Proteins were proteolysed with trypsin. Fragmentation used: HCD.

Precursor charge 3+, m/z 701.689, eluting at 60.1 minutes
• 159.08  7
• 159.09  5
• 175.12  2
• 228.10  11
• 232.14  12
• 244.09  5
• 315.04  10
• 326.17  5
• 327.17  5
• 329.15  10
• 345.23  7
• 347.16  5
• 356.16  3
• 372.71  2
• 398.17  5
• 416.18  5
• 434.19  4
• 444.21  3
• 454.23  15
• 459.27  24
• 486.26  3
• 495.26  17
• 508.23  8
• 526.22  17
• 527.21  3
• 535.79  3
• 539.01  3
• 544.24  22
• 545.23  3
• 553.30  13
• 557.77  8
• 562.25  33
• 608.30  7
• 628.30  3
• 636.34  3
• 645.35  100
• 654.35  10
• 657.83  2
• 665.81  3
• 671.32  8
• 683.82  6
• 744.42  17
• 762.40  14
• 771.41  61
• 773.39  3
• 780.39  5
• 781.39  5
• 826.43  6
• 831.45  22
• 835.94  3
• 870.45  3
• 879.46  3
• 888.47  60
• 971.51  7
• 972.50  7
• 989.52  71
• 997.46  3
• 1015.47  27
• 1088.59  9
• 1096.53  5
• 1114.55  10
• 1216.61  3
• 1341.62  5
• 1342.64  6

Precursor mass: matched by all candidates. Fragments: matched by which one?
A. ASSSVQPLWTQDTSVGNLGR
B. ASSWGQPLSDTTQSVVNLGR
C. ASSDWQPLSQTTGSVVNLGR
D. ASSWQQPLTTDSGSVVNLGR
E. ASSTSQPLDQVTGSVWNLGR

E (ASSTSQPLDQVTGSVWNLGR).

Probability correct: 99%
Fragment annotation:
159.08,b2
159.09,imm(W)
175.12,y1
228.10,b3-H2O
232.14,y2
244.09,internal-DQ
326.17,internal-PLD
329.15,b4-H2O
345.23,y3
347.16,b4
372.71,y6²⁺
416.18,b5-H2O
434.19,b5
444.21,internal-DQVT
454.23,internal-QPLD
459.27,y4
486.26,y9-H2O²⁺
495.26,y9²⁺
535.79,y10-H2O²⁺
544.24,b6-H2O
553.30,internal-PLDQV
562.25,b6
645.35,y5
654.35,internal-PLDQVT
657.83,y12-NH3²⁺
744.42,y6
762.40,y14-H2O²⁺
771.41,y14²⁺
826.43,y15-H2O²⁺
831.45,y7
870.45,y8-H2O
888.47,y8
971.51,y9-H2O
972.50,y9-NH3
989.52,y9
997.46,b10-H2O
1015.47,b10
1088.59,y10
1096.53,b11-H2O
1114.55,b11
1341.62,b14-H2O